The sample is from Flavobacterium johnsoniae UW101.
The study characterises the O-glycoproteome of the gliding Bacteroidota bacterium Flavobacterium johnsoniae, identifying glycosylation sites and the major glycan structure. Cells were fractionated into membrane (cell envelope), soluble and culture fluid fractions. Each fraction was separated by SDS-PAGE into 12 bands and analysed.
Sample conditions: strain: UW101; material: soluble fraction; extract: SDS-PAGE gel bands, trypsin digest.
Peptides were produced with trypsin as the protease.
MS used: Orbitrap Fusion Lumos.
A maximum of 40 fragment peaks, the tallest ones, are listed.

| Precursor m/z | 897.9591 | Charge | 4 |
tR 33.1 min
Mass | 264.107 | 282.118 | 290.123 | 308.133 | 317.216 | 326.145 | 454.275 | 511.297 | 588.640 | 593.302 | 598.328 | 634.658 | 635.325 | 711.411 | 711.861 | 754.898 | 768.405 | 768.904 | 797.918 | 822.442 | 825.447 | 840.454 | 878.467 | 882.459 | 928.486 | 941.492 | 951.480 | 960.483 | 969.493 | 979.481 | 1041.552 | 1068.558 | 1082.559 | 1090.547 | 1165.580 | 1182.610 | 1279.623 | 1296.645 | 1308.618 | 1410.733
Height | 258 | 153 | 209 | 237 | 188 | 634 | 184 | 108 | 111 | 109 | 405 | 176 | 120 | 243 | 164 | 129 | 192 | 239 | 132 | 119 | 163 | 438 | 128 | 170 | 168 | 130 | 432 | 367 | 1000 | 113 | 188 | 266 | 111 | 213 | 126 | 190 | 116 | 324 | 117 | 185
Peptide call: STHPVATAIHNHVGIIDSSIELNNVEEISGHGLK [0.99]
Modifications: none
Calculated monoisotopic mass: 3587.8332 Da
Precursor error: -7.2 ppm
Bonds covered: 17 of 33
Protein's organism: Flavobacterium johnsoniae
Annotated peaks:
264.11 → SGH-18 internal
282.12 → SGH internal
308.13 → b3-18
317.22 → y3
326.15 → b3
454.28 → y4
511.30 → y5
588.64 → b17^3
593.30 → b6
598.33 → y6
711.41 → y7
711.86 → b14^2
768.41 → b15^2
768.90 → b15^2+i
822.44 → y8-18
840.45 → y8
878.47 → b9
882.46 → b17^2
951.48 → y9-18
960.48 → b19-18^2
969.49 → y9
1068.56 → y10
1090.55 → b21^2
1165.58 → y11-17
1182.61 → y11
1279.62 → y12-17
1296.65 → y12